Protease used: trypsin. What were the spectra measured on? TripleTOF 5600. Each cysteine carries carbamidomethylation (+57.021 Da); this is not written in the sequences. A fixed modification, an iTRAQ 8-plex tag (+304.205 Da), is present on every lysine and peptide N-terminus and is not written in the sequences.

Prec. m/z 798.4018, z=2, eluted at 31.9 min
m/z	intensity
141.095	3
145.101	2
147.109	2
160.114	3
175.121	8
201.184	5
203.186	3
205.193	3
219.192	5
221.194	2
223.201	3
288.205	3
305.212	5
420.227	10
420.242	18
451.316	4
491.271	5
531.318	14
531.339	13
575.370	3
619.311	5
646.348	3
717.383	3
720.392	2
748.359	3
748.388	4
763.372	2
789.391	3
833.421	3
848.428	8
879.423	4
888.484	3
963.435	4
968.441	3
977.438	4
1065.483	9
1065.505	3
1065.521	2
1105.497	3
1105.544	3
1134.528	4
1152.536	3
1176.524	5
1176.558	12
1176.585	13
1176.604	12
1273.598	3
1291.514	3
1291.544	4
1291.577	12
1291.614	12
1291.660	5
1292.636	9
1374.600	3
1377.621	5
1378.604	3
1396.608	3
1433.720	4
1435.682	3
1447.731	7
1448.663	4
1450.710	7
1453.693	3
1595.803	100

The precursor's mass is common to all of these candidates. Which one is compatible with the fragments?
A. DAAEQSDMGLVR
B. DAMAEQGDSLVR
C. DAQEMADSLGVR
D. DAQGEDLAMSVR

DAQEMADSLGVR, candidate C.

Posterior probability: 0.99
Ion assignments: precursor = 1595.803 | b(1) = 420.242 | y(5) = 531.318 | y(11) = 1176.558 | b(7) = 1065.483 | y(1) = 175.121 | y(8) = 848.428 | b(2) = 491.271 | intact tag = 305.212 | b(4) = 748.388 | b(5) = 879.423 | precursor-H2O 2+ = 789.391 | y(10) = 1105.544 | y(7) = 717.383 | y(6) = 646.348 | b(8) = 1152.536